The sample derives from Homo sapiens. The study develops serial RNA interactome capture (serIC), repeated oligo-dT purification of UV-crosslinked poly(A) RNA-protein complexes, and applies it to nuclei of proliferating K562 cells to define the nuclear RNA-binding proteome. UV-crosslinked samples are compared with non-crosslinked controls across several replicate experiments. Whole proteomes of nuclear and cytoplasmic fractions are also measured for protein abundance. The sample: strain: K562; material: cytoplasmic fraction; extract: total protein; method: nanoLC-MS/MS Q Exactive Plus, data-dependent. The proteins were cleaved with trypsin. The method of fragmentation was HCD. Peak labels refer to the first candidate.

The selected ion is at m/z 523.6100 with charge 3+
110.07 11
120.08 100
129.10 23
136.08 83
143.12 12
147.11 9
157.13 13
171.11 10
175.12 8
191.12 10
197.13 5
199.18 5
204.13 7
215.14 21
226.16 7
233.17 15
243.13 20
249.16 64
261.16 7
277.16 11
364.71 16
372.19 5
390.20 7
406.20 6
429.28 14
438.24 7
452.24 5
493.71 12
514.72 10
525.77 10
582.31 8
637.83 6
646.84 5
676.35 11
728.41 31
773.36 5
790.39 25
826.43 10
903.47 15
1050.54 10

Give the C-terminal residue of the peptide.
Lysine [K].

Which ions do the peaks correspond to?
{"147.11": "y1", "204.13": "y2", "429.28": "y4", "676.35": "y6", "790.39": "y7", "903.47": "y8", "452.24": "y8++", "1050.54": "y9", "525.77": "y9++", "646.84": "y11++", "277.16": "b2", "406.20": "b3", "129.10": "y1-H2O", "773.36": "y7-NH3", "637.83": "y11-H2O++", "249.16": "a2", "215.14": "IE-CO internal", "226.16": "PK internal", "233.17": "LF-CO internal", "243.13": "IE internal", "261.16": "LF internal", "372.19": "ELF-H2O internal", "390.20": "ELF internal", "120.08": "imm. F", "136.08": "imm. Y"}

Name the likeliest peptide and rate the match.
YIELFLNSC[Carbamidomethyl]PKGK
Confidence in the match: 0.99

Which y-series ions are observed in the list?
y1, y2, y4, y6, y7, y8, y9 and y11.

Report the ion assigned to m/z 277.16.
m/z 277.16 is labelled b2, which refers to the first 2 residues (YI), charge 1+.

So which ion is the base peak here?
The identity of the m/z 120.08 peak is imm. F: the immonium ion of phenylalanine.

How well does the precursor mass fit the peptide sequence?
The expected m/z is 523.6096, making the error +0.8 ppm.